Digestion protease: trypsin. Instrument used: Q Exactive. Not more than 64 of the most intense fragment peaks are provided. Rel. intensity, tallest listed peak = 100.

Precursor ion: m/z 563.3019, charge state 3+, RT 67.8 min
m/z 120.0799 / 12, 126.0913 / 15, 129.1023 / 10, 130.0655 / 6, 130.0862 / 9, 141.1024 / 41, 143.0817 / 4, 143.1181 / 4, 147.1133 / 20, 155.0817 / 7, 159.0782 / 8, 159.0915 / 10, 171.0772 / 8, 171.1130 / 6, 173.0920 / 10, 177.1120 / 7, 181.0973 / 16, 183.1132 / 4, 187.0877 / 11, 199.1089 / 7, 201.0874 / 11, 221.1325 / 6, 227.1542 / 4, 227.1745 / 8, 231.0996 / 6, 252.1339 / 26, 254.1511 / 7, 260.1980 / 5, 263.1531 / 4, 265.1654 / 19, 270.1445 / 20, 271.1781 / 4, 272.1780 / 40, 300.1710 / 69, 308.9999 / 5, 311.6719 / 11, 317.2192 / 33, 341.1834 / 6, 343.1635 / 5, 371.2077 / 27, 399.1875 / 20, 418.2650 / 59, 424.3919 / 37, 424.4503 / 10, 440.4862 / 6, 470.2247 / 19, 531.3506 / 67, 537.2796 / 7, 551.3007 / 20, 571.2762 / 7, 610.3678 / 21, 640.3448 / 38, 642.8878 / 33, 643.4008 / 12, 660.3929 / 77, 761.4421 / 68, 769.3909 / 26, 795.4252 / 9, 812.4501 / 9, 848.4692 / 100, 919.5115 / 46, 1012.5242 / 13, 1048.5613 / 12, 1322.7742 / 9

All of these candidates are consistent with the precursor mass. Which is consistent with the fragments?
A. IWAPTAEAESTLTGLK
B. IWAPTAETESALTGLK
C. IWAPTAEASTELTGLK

Answer: C (IWAPTAEASTELTGLK). Matched b and y ion counts: 12 for A, 11 for B and 14 for C.

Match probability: 0.99
Labelled peaks: 848.4692: y8, 660.3929: y6, 300.1710: b2, 761.4421: y7, 531.3506: y5, 418.2650: y4, 919.5115: y9, 272.1780: a2, 640.3448: b6, 317.2192: y3, 371.2077: b3, 252.1339: int APT-H2O, 769.3909: b7, 270.1445: int APT, 147.1133: y1, 551.3007: b5-H2O, 399.1875: int PTAE, 470.2247: int PTAEA, 181.0973: int PT-H2O, 1048.5613: y10, 201.0874: int AE, 129.1023: y1-H2O, 173.0920: int TA, 159.0915: imm(W), 130.0862: y1-NH3, 159.0782: int AS, 199.1089: int PT, 155.0817: int TA-H2O, 231.0996: int TE, 341.1834: int APTA, 171.1130: int GL, 260.1980: y2, 143.1181: int GL-CO